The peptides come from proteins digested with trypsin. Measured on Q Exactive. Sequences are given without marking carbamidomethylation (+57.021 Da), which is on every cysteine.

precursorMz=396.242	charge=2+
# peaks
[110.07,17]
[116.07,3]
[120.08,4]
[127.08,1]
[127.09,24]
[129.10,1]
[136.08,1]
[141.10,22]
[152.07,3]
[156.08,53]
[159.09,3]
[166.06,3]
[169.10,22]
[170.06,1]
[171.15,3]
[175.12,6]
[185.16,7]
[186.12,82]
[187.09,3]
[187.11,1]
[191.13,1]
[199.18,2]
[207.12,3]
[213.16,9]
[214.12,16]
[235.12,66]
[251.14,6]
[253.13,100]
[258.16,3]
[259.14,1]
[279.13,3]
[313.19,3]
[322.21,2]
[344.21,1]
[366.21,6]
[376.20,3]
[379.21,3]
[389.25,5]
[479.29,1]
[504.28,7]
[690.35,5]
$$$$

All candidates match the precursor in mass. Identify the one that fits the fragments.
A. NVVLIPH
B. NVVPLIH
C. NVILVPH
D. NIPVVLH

It's A: NVVLIPH. b and y ions matched: 6 for A, 4 for B, 3 for C and 1 for D.

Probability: 95%
Labelled peaks: y2 253.13, a2 186.12, y2-H2O 235.12, y1 156.08, Imm-H 110.07, b2 214.12, internal-VL 213.16, internal-VL-CO 185.16, y3 366.21, b3 313.19, y4 479.29